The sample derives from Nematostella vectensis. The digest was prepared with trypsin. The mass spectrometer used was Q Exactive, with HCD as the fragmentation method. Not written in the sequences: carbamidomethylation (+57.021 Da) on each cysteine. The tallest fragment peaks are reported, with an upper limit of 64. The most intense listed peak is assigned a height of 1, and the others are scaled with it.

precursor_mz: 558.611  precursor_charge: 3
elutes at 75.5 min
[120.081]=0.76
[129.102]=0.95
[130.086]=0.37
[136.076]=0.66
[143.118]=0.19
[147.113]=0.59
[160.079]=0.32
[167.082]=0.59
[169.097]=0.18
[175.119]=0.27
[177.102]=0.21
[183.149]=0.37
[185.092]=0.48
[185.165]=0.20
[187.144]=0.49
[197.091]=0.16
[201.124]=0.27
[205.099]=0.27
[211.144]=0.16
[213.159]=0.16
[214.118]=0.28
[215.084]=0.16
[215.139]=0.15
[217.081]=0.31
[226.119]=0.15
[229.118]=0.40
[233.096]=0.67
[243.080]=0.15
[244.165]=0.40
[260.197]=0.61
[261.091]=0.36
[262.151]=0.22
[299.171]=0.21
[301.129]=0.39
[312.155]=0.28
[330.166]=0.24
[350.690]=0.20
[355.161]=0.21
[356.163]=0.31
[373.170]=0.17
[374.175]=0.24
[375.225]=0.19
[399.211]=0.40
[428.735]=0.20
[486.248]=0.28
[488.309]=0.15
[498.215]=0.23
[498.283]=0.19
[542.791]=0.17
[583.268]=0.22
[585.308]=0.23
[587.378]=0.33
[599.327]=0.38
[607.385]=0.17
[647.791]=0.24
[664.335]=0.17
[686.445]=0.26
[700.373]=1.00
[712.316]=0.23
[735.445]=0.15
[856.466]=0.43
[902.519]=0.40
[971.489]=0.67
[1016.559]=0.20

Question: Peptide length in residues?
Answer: 15 residues long.

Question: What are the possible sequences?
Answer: EMLDTIDGVTTVHSR (99%)

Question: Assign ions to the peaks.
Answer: 175.12 y1, 233.10 a2, 243.08 b2-H2O, 261.09 b2, 262.15 y2, 312.16 internal-LDT-H2O, 330.17 internal-LDT, 350.69 y6^2, 356.16 b3-H2O, 373.17 internal-DGVT, 374.18 b3, 399.21 y3, 428.74 y8^2, 486.25 y9^2, 498.28 y4, 542.79 y10^2, 599.33 y5, 700.37 y6, 856.47 y8, 971.49 y9

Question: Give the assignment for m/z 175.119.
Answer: Assignment for m/z 175.119: y1, i.e. the last residue (R), charge 1+.

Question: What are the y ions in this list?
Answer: y1, y2, y3, y4, y5, y6, y8, y9 and y10.

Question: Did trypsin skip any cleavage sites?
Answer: No.

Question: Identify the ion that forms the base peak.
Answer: The peak at m/z 700.373 belongs to y6, i.e. the last 6 residues (TTVHSR), charge 1+.